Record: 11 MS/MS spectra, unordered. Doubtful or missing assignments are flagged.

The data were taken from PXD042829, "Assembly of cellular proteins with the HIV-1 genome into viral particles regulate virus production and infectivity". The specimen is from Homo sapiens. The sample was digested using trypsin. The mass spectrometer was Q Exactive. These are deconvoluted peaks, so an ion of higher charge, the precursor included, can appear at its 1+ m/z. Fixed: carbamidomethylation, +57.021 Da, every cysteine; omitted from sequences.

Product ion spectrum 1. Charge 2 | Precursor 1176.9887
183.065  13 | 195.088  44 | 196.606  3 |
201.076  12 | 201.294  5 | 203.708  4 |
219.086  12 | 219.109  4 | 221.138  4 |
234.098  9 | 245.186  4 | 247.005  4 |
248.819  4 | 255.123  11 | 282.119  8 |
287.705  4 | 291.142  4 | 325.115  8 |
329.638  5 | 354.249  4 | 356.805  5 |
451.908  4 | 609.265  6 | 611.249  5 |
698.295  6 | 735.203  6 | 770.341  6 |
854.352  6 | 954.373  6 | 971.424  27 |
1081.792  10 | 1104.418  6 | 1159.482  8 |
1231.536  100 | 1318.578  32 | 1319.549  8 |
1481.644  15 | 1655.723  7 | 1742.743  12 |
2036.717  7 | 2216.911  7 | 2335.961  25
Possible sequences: {"HGSGSGQSSSYSPYGSGSGW(kyn)SSSR": "doubtful"}
Ion assignments: y7 at 770.341, y10 at 971.424, y12 at 1231.536, y13 at 1318.578, y14 at 1481.644, y16 at 1655.723, y17 at 1742.743, b2 at 195.088, b3 at 282.119, b7 at 611.249, b8 at 698.295, y5-NH3 at 609.265, y10-NH3 at 954.373, b10-H2O at 854.352, b12-H2O at 1104.418

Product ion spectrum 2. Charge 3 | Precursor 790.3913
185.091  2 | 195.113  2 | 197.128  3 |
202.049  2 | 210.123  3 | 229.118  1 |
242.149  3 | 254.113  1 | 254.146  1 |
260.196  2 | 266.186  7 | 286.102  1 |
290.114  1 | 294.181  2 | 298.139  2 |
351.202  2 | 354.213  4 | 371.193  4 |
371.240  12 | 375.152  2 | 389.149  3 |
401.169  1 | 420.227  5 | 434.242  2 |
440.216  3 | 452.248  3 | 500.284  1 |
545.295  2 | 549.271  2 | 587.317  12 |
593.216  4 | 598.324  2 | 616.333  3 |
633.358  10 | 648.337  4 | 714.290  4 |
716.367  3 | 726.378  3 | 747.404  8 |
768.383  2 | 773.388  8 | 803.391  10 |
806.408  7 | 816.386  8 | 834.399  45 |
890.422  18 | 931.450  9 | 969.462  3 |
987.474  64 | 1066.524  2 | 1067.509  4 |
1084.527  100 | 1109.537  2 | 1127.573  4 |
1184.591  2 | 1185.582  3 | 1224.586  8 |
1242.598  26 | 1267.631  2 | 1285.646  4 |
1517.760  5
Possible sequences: {"KISSEAW(diox)PPVGTPPSSESEPVR": "fairly confident"}
Ion assignments: y3 at 371.240, y4 at 500.284, y5 at 587.317, y6 at 716.367, y7 at 803.391, y8 at 890.422, y9 at 987.474, y10 at 1084.527, y11 at 1185.582, y12 at 1242.598, y15++ at 768.383, b5 at 545.295, b6 at 616.333, b7 at 834.399, b8 at 931.450, b10 at 1127.573, b11 at 1184.591, b12 at 1285.646, y3-NH3 at 354.213, y9-H2O at 969.462, y10-H2O at 1066.524, y10-NH3 at 1067.509, y12-H2O at 1224.586, y15-H2O at 1517.760, b6-H2O at 598.324, b7-H2O at 816.386, b12-H2O at 1267.631, a7 at 806.408, int PS at 185.091, int PP at 195.113, int PV at 197.128, int AW(diox) at 290.114, int PPV at 294.181, int PPVG at 351.202, int SSEA at 375.152, int PSSE at 401.169, int PPVGT at 452.248

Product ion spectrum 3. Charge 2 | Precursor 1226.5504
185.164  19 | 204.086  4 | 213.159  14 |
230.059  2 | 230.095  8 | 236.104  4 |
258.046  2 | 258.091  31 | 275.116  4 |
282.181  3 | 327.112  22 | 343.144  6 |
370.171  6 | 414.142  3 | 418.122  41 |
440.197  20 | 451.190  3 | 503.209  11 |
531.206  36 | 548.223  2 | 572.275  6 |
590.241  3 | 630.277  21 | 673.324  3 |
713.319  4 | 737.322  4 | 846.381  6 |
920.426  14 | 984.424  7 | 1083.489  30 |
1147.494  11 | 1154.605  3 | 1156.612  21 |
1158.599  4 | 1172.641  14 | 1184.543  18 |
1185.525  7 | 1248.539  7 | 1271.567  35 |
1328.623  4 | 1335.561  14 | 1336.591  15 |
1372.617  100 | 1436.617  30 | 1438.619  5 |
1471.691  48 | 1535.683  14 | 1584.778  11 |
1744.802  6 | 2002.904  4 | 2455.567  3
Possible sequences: {"LVSSPCCIVTSTYGW(kyn)TANM(ox)ER": "tentative"}
Ion assignments: y3 at 451.190, y6 at 737.322, y8 at 984.424, y9 at 1147.494, y10 at 1248.539, y11 at 1335.561, y12 at 1436.617, y13 at 1535.683, b2 at 213.159, y4-NH3 at 548.223, y6-CH4SO at 673.324, y8-CH4SO at 920.426, y9-CH4SO at 1083.489, y10-CH4SO at 1184.543, y11-CH4SO at 1271.567, y12-CH4SO at 1372.617, y13-CH4SO at 1471.691, y14-CH4SO at 1584.778, y15-CH4SO at 1744.802, b3-H2O at 282.181, a2 at 185.164

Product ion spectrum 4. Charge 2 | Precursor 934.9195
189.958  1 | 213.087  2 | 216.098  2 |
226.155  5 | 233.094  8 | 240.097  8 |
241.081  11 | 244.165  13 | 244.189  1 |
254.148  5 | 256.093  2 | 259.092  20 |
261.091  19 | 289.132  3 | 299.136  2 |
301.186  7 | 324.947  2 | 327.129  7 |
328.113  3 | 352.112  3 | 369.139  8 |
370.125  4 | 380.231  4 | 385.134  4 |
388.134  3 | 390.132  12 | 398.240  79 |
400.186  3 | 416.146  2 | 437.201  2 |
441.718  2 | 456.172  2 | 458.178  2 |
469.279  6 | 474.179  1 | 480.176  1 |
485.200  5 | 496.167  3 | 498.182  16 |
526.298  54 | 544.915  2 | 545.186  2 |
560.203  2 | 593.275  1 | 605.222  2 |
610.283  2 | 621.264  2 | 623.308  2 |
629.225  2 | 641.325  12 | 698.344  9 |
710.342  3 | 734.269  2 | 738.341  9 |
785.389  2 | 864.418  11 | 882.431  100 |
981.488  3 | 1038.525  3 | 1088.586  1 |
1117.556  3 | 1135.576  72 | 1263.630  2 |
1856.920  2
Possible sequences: {"MEEESGAPGVPSGN(deam)GAPGPK": "confident"}
Ion assignments: y2 at 244.165, y3 at 301.186, y4 at 398.240, y5 at 469.279, y6 at 526.298, y7 at 641.325, y8 at 698.344, y9 at 785.389, y10 at 882.431, y10++ at 441.718, y11 at 981.488, y12 at 1038.525, y13 at 1135.576, y15 at 1263.630, b2 at 261.091, b3 at 390.132, b7 at 734.269, y2-H2O at 226.155, y4-H2O at 380.231, y10-H2O at 864.418, y13-H2O at 1117.556, y15-H2O++ at 623.308, a2 at 233.094, int SGA at 216.098, int EE-H2O at 241.081, int PGV at 254.148, int EE at 259.092, int EEE-H2O at 370.125, int EEE at 388.134, int PSGN(deam)GA at 485.200

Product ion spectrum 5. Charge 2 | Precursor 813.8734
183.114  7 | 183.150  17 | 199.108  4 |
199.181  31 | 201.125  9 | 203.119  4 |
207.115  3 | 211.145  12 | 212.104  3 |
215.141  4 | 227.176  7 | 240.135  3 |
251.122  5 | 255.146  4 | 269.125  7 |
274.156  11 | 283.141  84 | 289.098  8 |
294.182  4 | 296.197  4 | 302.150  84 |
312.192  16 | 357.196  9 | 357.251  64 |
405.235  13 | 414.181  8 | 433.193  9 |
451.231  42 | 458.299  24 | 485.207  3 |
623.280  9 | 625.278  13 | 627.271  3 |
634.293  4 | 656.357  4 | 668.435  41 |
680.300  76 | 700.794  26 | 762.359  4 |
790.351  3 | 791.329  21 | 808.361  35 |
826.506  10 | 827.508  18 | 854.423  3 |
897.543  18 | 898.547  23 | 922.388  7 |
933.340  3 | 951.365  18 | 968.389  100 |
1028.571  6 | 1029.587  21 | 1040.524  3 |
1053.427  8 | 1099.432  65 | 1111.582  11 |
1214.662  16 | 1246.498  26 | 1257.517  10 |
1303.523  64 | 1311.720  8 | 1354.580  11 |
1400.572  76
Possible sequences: {"IIPGFMCQGGDFT(fo)R": "leaning"}
Ion assignments: y3 at 451.231, y5 at 623.280, y6 at 680.300, y7 at 808.361, y8 at 968.389, y9 at 1099.432, y10 at 1246.498, y11 at 1303.523, y12 at 1400.572, y12++ at 700.794, b2 at 227.176, y7-H2O at 790.351, y7-NH3 at 791.329, y8-NH3 at 951.365, a2 at 199.181, int IP-CO at 183.150, int IP at 211.145, int CQ at 289.098, int PGF at 302.150, int PGFM at 433.193

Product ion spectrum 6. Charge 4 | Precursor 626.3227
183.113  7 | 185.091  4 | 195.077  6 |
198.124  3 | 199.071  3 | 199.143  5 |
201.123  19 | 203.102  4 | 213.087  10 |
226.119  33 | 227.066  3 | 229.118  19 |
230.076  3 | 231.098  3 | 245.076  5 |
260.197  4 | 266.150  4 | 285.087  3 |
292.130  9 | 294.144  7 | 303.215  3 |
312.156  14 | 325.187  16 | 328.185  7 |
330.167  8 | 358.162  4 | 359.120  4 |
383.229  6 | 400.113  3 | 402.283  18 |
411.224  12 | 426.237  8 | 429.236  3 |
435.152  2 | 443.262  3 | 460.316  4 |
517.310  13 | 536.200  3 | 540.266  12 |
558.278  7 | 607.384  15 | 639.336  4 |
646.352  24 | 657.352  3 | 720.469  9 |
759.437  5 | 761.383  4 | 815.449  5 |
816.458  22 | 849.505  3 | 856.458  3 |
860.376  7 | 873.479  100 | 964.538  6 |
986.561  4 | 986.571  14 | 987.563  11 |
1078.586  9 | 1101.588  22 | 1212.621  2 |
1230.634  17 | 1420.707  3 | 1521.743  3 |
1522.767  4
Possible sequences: {"ETVVEVPQVTW(kyn)EDIGGLEDVKR": "fairly confident"}
Ion assignments: y2 at 303.215, y3 at 402.283, y4 at 517.310, y5 at 646.352, y6 at 759.437, y7 at 816.458, y8 at 873.479, y9 at 986.561, y10 at 1101.588, y11 at 1230.634, y12 at 1420.707, y13 at 1521.743, y13++ at 761.383, b2 at 231.098, b3 at 330.167, b4 at 429.236, b5 at 558.278, b6 at 657.352, y8-NH3 at 856.458, y11-H2O at 1212.621, b2-H2O at 213.087, b3-H2O at 312.156, b4-H2O at 411.224, b5-H2O at 540.266, b6-H2O at 639.336, a2 at 203.102, int TV-H2O at 183.113, int PQ-CO at 198.124, int VV at 199.143, int TV at 201.123, int PQ at 226.119, int ED-H2O at 227.066, int VE at 229.118, int ED at 245.076, int TW(kyn) at 292.130, int VPQ at 325.187, int VVE at 328.185, int EDI at 358.162, int PQVT at 426.237, int W(kyn)ED at 435.152, int TW(kyn)ED at 536.200

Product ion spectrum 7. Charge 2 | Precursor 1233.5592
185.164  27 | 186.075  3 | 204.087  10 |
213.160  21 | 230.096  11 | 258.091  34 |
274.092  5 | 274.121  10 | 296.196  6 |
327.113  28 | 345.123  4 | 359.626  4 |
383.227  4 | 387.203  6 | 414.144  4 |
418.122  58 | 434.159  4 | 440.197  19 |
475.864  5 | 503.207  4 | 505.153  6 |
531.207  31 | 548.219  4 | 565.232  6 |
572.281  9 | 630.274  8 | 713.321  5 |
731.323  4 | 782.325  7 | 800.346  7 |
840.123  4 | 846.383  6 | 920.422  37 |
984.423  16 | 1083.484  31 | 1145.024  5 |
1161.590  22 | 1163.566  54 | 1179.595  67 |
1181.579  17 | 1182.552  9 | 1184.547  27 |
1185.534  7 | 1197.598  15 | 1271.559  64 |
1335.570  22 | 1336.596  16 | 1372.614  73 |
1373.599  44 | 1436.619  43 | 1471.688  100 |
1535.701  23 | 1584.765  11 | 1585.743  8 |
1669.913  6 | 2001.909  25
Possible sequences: {"LVTSPCCIVTSTYGW(kyn)TANM(ox)ER": "doubtful"}
Ion assignments: y4 at 565.232, y8 at 984.423, y11 at 1335.570, y12 at 1436.619, y13 at 1535.701, b2 at 213.160, y3-CH4SO at 387.203, y4-NH3 at 548.219, y5-CH4SO at 572.281, y8-CH4SO at 920.422, y9-CH4SO at 1083.484, y12-CH4SO at 1372.614, y13-CH4SO at 1471.688, y14-CH4SO at 1584.765, b3-H2O at 296.196, b4-H2O at 383.227, b7-H2O at 800.346, a2 at 185.164

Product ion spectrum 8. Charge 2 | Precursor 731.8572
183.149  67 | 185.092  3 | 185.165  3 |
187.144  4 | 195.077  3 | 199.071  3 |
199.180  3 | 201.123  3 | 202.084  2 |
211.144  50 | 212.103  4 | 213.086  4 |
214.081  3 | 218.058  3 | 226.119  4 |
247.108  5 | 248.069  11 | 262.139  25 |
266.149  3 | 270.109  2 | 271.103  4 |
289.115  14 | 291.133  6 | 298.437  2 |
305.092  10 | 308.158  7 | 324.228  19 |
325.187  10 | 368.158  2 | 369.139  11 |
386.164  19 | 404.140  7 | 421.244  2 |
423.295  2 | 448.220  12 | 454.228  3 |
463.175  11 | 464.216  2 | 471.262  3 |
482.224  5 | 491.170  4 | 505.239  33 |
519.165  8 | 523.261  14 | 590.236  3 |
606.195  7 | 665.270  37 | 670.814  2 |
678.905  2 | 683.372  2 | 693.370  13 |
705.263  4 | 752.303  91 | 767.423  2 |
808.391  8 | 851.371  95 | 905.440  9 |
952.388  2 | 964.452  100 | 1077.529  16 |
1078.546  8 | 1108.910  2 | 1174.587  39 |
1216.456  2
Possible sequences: {"SSNPIIVSCGWDK": "fairly confident"}
Ion assignments: y2 at 262.139, y3 at 448.220, y4 at 505.239, y5 at 665.270, y6 at 752.303, y7 at 851.371, y8 at 964.452, y9 at 1077.529, y10 at 1174.587, b3 at 289.115, b4 at 386.164, b3-H2O at 271.103, b4-H2O at 368.158, b4-NH3 at 369.139, b5-NH3 at 482.224, int PI-CO at 183.149, int SN at 202.084, int PI at 211.144, int NP at 212.103, int CG at 218.058, int SC at 248.069, int SCG at 305.092, int PII at 324.228, int NPI at 325.187, int CGW at 404.140, int PIIV at 423.295, int SCGW at 491.170, int CGWD at 519.165

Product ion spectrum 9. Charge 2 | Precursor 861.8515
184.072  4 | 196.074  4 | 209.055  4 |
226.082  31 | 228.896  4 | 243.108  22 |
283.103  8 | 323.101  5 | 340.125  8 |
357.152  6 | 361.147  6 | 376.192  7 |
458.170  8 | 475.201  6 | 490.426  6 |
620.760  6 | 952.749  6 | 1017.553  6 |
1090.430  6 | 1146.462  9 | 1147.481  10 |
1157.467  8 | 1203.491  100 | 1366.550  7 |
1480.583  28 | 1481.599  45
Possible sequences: {"NQGGYGGSS(fo)SSSSYGSGR": "doubtful", "NQGGYGGSSS(fo)SSSYGSGR": "doubtful", "NQGGYGGS(fo)SSSSSYGSGR": "doubtful", "NQGGYGGSSSSSS(fo)YGSGR": "doubtful"}
The doubt is over which residue is modified.
Ion assignments, taking the likeliest candidate: y4 at 376.192, y12 at 1146.462, y13 at 1203.491, y14 at 1366.550, y16 at 1480.583, b2 at 243.108, b4 at 357.152, b2-NH3 at 226.082, b3-NH3 at 283.103, b4-NH3 at 340.125, y16 M+1 at 1481.599

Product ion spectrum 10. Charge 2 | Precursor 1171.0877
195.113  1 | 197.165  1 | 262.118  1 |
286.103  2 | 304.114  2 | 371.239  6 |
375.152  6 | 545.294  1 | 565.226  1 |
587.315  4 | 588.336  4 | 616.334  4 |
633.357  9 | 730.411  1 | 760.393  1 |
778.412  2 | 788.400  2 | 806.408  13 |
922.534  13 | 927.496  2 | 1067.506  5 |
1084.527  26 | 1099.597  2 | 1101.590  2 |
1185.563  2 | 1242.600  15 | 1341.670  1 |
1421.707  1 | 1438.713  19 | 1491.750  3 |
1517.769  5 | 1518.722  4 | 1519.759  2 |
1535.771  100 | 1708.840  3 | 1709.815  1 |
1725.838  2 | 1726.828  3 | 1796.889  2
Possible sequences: {"KISSEAW(kyn)PPVGTPPSSESEPVR": "tentative"}
Ion assignments: y3 at 371.239, y5 at 587.315, y10 at 1084.527, y11 at 1185.563, y12 at 1242.600, y13 at 1341.670, y14 at 1438.713, y15 at 1535.771, y16 at 1725.838, y17 at 1796.889, b5 at 545.294, b6 at 616.334, b7 at 806.408, y10-NH3 at 1067.506, y14-NH3 at 1421.707, y15-H2O at 1517.769, y16-NH3 at 1708.840, b7-H2O at 788.400, a6 at 588.336, a7 at 778.412, int PP at 195.113, int AW(kyn) at 262.118, int SSE-H2O at 286.103, int SSE at 304.114, int SSEA at 375.152, y16 M+1 at 1726.828

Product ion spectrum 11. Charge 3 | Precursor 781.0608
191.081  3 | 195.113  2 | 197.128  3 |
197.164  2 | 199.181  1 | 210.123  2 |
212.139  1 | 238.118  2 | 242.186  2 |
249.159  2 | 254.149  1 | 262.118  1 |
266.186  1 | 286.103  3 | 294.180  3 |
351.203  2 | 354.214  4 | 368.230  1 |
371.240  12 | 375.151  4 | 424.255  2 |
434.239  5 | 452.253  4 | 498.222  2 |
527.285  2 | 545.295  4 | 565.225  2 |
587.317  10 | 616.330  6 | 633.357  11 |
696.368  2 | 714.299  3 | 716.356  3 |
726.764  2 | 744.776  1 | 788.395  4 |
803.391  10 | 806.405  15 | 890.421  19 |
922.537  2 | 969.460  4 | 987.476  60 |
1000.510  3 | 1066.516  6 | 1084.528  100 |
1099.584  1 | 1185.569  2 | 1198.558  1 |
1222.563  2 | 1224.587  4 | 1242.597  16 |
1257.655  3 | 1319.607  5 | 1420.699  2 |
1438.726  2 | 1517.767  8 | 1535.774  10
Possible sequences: {"KISSEAW(kyn)PPVGTPPSSESEPVR": "fairly confident"}
Ion assignments: y3 at 371.240, y5 at 587.317, y6 at 716.356, y7 at 803.391, y8 at 890.421, y9 at 987.476, y10 at 1084.528, y11 at 1185.569, y12 at 1242.597, y14 at 1438.726, y15 at 1535.774, b2 at 242.186, b5 at 545.295, b6 at 616.330, b7 at 806.405, b9 at 1000.510, b10 at 1099.584, b12 at 1257.655, y3-NH3 at 354.214, y9-H2O at 969.460, y10-H2O at 1066.516, y12-H2O at 1224.587, y14-H2O at 1420.699, y15-H2O at 1517.767, b5-H2O at 527.285, b7-H2O at 788.395, int PP at 195.113, int PV at 197.128, int PVG at 254.149, int AW(kyn) at 262.118, int PPV at 294.180, int PPVG at 351.203, int SSEA at 375.151, int PPVGT at 452.253, int PPSSE at 498.222